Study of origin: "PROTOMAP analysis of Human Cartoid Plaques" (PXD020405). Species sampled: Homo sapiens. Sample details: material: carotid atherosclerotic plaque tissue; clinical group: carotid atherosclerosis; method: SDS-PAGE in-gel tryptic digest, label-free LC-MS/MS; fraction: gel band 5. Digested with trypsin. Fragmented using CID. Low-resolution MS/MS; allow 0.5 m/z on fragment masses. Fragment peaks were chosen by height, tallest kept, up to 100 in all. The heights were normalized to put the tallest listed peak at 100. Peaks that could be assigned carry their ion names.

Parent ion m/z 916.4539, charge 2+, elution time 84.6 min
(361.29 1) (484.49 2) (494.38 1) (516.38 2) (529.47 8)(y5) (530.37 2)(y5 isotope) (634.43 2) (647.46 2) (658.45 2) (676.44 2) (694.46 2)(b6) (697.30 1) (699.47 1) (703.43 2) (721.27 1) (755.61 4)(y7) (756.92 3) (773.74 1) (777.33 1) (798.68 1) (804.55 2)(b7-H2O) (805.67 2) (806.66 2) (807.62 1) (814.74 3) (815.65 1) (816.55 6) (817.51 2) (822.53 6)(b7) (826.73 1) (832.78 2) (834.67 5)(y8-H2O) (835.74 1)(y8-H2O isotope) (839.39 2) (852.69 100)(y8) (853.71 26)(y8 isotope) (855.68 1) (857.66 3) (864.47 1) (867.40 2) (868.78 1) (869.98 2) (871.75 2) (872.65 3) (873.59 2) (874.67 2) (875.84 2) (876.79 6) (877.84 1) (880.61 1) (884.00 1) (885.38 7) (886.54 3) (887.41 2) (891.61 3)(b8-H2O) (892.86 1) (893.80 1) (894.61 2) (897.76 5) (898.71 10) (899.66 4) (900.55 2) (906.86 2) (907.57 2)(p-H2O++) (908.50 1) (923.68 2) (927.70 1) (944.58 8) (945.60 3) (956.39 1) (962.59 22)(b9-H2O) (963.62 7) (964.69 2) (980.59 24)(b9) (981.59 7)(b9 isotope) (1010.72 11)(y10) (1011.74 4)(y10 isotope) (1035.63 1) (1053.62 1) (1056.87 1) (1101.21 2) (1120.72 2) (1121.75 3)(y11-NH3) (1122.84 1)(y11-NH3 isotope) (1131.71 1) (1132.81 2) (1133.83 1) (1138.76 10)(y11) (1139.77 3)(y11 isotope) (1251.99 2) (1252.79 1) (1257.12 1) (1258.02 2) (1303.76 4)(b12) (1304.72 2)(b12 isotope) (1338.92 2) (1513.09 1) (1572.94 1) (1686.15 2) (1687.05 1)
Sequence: TSMC[Propionamide]SIQSAPPEPATLK (confidence 85%)
PTMs: propionamide on C4 | Chemical formula: C77H130N20O27S2 | Theoretical neutral mass: 1830.8856 Da | Error: +4.2 ppm | Share of listed intensity explained: 60% | Backbone bonds with an ion: 5 of 16 | From protein: Calpastatin (CAST, P20810) | Location: 410-426 | Species: Homo sapiens | Measured neutral mass: 1830.893 Da | Order not fixed by the main ion series: T1-I6, S8-A9, P11-E12, P13-K17